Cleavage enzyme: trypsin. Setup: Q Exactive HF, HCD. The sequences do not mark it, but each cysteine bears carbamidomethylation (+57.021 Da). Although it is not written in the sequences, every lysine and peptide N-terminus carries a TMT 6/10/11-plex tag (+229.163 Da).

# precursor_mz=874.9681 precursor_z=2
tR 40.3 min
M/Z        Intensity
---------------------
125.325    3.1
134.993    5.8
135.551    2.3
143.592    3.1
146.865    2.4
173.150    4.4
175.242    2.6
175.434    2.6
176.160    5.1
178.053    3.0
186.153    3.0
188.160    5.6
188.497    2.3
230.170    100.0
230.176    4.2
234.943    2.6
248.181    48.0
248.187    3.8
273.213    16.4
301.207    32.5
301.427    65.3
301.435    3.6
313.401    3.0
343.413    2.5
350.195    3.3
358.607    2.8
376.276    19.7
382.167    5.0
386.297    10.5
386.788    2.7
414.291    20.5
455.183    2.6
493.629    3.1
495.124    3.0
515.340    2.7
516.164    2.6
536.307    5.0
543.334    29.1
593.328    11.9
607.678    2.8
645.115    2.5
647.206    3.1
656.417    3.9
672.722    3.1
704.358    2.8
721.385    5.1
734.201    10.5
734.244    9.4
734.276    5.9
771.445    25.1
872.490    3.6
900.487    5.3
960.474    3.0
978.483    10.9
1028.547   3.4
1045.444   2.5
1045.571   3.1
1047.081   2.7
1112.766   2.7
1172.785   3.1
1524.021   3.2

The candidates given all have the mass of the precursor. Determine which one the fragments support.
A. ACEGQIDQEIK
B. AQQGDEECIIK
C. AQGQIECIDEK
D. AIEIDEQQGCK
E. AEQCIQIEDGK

Best fit: D

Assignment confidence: 99%
Marked peaks: 230.17 intact tag, 273.21 a1, 301.21 b1, 376.28 y1, 386.30 a2, 414.29 b2, 515.34 a3, 536.31 y2, 543.33 b3, 593.33 y3, 656.42 b4, 704.36 y4-NH3, 721.39 y4, 771.45 b5, 872.49 a6, 900.49 b6, 960.47 y6-H2O, 978.48 y6, 1028.55 b7